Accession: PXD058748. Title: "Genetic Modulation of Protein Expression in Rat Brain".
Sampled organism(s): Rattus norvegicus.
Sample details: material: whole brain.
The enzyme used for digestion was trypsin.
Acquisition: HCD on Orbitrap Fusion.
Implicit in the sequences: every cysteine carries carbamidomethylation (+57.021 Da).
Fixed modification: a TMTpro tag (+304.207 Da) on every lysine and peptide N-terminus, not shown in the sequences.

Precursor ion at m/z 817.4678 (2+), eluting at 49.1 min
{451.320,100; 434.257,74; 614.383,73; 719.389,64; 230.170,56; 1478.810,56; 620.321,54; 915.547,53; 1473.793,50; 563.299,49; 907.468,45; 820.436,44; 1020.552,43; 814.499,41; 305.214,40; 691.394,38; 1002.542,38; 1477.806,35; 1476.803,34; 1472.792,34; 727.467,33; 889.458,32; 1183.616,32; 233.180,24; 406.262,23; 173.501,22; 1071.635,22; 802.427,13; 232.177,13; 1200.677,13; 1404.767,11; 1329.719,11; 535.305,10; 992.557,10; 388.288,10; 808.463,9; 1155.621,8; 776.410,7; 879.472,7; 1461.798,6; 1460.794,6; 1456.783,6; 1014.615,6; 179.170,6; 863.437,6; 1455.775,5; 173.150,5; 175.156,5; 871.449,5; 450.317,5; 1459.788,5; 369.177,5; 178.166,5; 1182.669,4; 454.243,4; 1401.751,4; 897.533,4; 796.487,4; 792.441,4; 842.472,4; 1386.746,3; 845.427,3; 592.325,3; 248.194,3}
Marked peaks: 451.320 [y1] | 614.383 [y2] | 727.467 [y3] | 814.499 [y4] | 915.547 [y5] | 1014.615 [y6] | 1071.635 [y7] | 1200.677 [y8] | 434.257 [b1] | 563.299 [b2] | 620.321 [b3] | 719.389 [b4] | 820.436 [b5] | 907.468 [b6] | 1020.552 [b7] | 1183.616 [b8] | 796.487 [y4-18] | 897.533 [y5-18] | 1182.669 [y8-18] | 802.427 [b5-18] | 889.458 [b6-18] | 1002.542 [b7-18] | 406.262 [a1] | 535.305 [a2] | 592.325 [a3] | 691.394 [a4] | 792.441 [a5] | 879.472 [a6] | 992.557 [a7] | 1155.621 [a8] | 808.463 [parent-18(2+)] | 305.214 [tag ion]
Sequence: EEGVTSLYK
Probability: 99%
PTMs: only the fixed ones | Chemical formula: C61[13C]14H122N12[15N]4O23 | Precursor mass error: -0.6 ppm | Matched intensity: 69% | Cleavages seen: 8 of 8 | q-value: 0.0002 | Precursor neutral mass: 1632.921 Da | Residues the ladder does not order: none